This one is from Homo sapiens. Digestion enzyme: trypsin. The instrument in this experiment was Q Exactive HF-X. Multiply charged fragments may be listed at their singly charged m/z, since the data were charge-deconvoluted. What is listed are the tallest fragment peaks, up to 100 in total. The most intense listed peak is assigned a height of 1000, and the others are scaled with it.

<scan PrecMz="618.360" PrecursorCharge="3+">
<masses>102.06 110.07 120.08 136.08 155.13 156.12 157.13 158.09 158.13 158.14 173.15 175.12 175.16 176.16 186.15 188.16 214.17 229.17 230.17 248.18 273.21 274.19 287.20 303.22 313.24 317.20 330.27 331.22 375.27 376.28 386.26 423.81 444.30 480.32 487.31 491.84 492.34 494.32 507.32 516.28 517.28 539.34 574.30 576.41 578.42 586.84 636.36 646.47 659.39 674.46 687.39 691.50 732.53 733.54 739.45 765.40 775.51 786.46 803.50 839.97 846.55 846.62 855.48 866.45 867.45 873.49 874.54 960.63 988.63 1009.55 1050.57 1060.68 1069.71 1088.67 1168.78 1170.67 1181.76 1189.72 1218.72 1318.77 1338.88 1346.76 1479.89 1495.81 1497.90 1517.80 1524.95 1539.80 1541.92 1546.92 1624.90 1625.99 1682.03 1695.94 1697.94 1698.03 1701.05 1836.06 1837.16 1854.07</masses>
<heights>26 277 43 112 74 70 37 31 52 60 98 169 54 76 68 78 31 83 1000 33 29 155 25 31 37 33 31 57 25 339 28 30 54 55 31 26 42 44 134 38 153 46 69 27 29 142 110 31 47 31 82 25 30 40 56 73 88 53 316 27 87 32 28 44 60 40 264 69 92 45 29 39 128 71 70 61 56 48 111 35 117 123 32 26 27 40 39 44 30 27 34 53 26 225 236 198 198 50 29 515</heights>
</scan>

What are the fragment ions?
102.06 [immonium E]; 230.17 [intact tag]; 317.20 [b1]; 376.28 [y1]; 494.32 [b5++]; 507.32 [y2]; 636.36 [y3]; 646.47 [a2]; 674.46 [b2]; 765.40 [y4]; 775.51 [a3]; 803.50 [b3]; 846.55 [a4]; 866.45 [y5]; 874.54 [b4]; 1050.57 [y7]; 1060.68 [a6]; 1088.67 [b6]; 1318.77 [a8]; 1346.76 [b8]

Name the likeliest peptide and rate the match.
[TMT6plex]-SK[TMT6plex]EALTEEMK[TMT6plex] (0.99)

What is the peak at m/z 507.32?
The peak at m/z 507.32 is y2: the last 2 residues (MK), charge 1+.

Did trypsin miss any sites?
The count is 1, after K2.

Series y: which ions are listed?
y1, y2, y3, y4, y5 and y7.

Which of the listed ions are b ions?
b1, b2, b3, b4, b5, b6 and b8.